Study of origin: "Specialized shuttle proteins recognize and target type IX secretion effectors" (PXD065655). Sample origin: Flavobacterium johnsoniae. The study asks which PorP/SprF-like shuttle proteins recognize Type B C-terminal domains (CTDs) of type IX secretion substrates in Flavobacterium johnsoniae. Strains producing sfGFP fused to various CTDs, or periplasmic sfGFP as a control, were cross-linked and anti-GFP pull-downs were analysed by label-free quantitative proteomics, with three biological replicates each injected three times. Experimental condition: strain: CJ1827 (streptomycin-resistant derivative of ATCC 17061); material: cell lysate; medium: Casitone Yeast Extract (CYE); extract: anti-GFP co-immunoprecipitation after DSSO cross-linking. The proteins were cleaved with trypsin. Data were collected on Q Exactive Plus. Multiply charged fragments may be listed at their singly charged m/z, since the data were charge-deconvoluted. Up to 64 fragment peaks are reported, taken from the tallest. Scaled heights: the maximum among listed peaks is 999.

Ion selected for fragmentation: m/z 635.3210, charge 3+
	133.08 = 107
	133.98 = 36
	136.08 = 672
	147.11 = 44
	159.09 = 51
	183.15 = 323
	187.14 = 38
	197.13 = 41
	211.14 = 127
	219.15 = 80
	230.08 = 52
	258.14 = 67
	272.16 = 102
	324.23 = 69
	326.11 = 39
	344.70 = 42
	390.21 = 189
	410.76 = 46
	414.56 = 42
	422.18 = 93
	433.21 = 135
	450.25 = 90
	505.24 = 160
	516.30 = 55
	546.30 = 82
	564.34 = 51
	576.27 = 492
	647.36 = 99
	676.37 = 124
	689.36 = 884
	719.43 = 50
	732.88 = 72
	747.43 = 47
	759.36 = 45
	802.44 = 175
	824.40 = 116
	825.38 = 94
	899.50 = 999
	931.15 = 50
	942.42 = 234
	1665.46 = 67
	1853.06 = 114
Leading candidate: NNGGIEGVTYPILADTNR
How sure: highly likely
Molecular formula: C81H130N24O29
Explained intensity: 69%
Cleavages seen: 6 of 17
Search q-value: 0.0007
Neutral mass: 1902.941 Da
Residues the ladder does not order: N1-Y10, T16-R18
Fragment assignments: 899.50 [y(8)], 689.36 [y(6)], 136.08 [Imm-Y], 576.27 [y(5)], 183.15 [int PI-CO], 390.21 [y(3)], 802.44 [y(7)], 505.24 [y(4)], 211.14 [int PI], 824.40 [b(9)-H2O], 825.38 [b(9)-NH3], 450.25 [y(8)^2], 324.23 [int PIL], 258.14 [int GVT], 326.11 [b(4)-NH3]